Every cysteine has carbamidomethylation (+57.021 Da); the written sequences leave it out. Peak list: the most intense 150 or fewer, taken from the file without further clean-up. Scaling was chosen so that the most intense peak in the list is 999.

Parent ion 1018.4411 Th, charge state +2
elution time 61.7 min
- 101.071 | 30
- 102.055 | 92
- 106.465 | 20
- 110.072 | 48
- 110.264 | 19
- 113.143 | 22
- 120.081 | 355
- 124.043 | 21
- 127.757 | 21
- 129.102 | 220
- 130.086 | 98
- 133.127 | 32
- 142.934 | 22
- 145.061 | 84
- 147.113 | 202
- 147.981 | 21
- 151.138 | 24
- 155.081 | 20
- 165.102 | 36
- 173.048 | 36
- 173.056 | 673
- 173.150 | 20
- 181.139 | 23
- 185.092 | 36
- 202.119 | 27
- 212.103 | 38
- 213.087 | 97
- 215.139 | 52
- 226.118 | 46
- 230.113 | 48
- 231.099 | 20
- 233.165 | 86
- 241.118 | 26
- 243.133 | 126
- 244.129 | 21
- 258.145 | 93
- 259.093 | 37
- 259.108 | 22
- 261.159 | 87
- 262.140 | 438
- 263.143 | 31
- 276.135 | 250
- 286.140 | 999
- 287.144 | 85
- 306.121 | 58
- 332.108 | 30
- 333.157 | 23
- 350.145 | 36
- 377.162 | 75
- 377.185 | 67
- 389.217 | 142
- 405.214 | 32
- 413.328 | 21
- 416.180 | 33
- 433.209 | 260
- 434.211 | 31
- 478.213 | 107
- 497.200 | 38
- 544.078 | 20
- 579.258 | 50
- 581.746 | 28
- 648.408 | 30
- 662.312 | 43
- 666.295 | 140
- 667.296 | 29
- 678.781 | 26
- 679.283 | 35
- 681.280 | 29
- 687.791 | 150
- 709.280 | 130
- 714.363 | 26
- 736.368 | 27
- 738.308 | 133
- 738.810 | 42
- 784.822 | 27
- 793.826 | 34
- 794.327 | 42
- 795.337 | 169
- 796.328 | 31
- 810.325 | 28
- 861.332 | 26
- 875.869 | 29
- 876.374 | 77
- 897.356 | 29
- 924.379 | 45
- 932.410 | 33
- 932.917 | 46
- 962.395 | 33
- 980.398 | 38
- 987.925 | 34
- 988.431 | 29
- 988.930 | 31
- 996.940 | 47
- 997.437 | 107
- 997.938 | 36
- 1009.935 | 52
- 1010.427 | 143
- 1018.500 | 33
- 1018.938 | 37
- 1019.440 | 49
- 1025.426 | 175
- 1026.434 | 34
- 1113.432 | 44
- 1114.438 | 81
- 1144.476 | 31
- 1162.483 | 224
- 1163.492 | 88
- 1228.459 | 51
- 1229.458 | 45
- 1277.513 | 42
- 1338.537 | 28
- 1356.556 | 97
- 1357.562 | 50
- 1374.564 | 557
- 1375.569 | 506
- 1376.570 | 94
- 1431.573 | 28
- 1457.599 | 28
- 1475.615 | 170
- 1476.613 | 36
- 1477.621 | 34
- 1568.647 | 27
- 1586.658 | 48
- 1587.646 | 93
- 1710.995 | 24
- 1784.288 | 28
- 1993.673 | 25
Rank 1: (+43.01)-ELFQTPDHTEESTTDDK
How sure: 99%
Formula: C84H126N22O37
Bonds covered: 16 of 16
From protein: Proliferation marker protein Ki-67 (MKI67, P46013)
Position in protein: 2081-2097
Explained peaks:
* 147.113 = y1
* 262.140 = y2
* 377.162 = y3
* 478.213 = y4
* 579.258 = y5
* 666.295 = y6
* 795.337 = y7
* 924.379 = y8
* 1025.426 = y9
* 1162.483 = y10
* 581.746 = y10²⁺
* 1277.513 = y11
* 1374.564 = y12
* 687.791 = y12²⁺
* 1475.615 = y13
* 738.308 = y13²⁺
* 875.869 = y15²⁺
* 932.410 = y16²⁺
* 173.056 = b1
* 286.140 = b2
* 433.209 = b3
* 662.312 = b5
* 129.102 = y1-H2O
* 130.086 = y1-NH3
* 244.129 = y2-H2O
* 1144.476 = y10-H2O
* 1356.556 = y12-H2O
* 678.781 = y12-H2O²⁺
* 1586.658 = y14-NH3
* 793.826 = y14-NH3²⁺
* 145.061 = a1
* 258.145 = a2
* 405.214 = a3
* 1009.935 = precursor-NH3²⁺
* 185.092 = int PD-CO
* 202.119 = int QT-CO
* 212.103 = int QT-H2O
* 213.087 = int PD
* 230.113 = int QT
* 231.099 = int TE
* 233.165 = int LF-CO
* 259.093 = int EE
* 261.159 = int LF
* 276.135 = int FQ
* 332.108 = int TDD
* 350.145 = int PDH
* 389.217 = int LFQ
* 497.200 = int HTEE
* 709.280 = int PDHTEE
* 101.071 = Imm-Q
* 102.055 = Imm-E
* 110.072 = Imm-H
* 120.081 = Imm-F
* 263.143 = y2+i
* 287.144 = b2+i
* 434.211 = b3+i
* 667.296 = y6+i
* 679.283 = y12-H2O²⁺+i
* 738.810 = y13²⁺+i
* 794.327 = y14-NH3²⁺+i
* 932.917 = y16²⁺+i
* 1026.434 = y9+i
* 1163.492 = y10+i
* 1357.562 = y12-H2O+i
* 1375.569 = y12+i
* 1376.570 = y12+2i
* 1476.613 = y13+i
* 1477.621 = y13+2i

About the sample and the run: Sample organism: Homo sapiens. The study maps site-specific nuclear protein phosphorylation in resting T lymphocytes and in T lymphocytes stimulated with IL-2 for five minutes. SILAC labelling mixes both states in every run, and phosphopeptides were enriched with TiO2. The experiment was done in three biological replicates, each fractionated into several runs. Experimental condition: material: T lymphocyte nuclei; extract: TiO2 phosphopeptide enrichment; silac mix: resting vs IL-2 stimulated 5 min. Digestion of the proteins employed trypsin. Fragmentation: HCD.